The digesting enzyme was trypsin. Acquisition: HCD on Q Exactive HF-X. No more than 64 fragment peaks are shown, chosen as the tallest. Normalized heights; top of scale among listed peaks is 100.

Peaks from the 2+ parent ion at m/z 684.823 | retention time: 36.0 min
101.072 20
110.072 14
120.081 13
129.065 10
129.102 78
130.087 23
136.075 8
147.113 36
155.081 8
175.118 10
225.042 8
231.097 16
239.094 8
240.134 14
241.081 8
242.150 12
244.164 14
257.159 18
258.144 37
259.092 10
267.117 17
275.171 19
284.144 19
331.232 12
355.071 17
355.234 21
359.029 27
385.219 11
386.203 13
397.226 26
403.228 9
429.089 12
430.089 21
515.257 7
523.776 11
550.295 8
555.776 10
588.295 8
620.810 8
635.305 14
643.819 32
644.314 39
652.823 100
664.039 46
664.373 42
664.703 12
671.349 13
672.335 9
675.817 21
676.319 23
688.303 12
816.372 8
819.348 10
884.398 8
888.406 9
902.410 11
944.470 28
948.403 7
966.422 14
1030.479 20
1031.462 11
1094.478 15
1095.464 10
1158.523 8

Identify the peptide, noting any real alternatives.
EEAM(ox)RWFQQK (prob. 99%)

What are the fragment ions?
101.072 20 immonium Q
110.072 14 ?
120.081 13 immonium F
129.065 10 ?
129.102 78 y(1)-H2O
130.087 23 y(1)-NH3
136.075 8 ?
147.113 36 y(1)
155.081 8 ?
175.118 10 ?
225.042 8 ?
231.097 16 a(2)
239.094 8 ?
240.134 14 ?
241.081 8 b(2)-H2O
242.150 12 ?
244.164 14 ?
257.159 18 y(2)-H2O
258.144 37 y(2)-NH3
259.092 10 b(2)
267.117 17 ?
275.171 19 y(2)
284.144 19 ?
331.232 12 ?
355.071 17 ?
355.234 21 ?
359.029 27 ?
385.219 11 y(3)-H2O
386.203 13 y(3)-NH3
397.226 26 ?
403.228 9 y(3)
429.089 12 ?
430.089 21 ?
515.257 7 ?
523.776 11 y(8)-CH4SO^2
550.295 8 y(4)
555.776 10 y(8)^2
588.295 8 ?
620.810 8 ?
635.305 14 ?
643.819 32 ?
644.314 39 ?
652.823 100 prec-CH4SO^2
664.039 46 ?
664.373 42 ?
664.703 12 ?
671.349 13 ?
672.335 9 ?
675.817 21 prec-H2O^2
676.319 23 prec-NH3^2
688.303 12 ?
816.372 8 ?
819.348 10 b(6)
884.398 8 ?
888.406 9 ?
902.410 11 b(7)-CH4SO
944.470 28 ?
948.403 7 b(7)-H2O
966.422 14 b(7)
1030.479 20 b(8)-CH4SO
1031.462 11 ?
1094.478 15 b(8)
1095.464 10 ?
1158.523 8 b(9)-CH4SO

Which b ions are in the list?
b2, b6, b7 and b8.

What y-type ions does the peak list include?
y1, y2, y3, y4 and y8.

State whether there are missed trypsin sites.
After R5; 1 in total.

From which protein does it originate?
Large ribosomal subunit protein uL5 (Rpl11, Q9CXW4), residues 160 to 169.